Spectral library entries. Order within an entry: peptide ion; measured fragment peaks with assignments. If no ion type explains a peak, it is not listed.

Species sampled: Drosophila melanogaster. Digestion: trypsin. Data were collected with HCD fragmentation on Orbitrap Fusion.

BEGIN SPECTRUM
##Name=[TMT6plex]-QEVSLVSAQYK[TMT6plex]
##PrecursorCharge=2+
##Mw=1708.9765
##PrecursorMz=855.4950
m/z  intensity  Annotation
230.170  1000  cleaved tag
330.233  188  a1
358.228  261  b1
376.276  292  y1
487.271  778  b2
539.339  380  y2
586.340  389  b3
673.372  492  b4
738.437  224  y4
768.444  282  b5-H2O
786.453  566  b5
825.464  536  y5
885.524  368  b6
924.533  311  y6
972.555  148  b7
1124.652  425  y8
1171.651  234  b9
END SPECTRUM
Posterior probability: 99%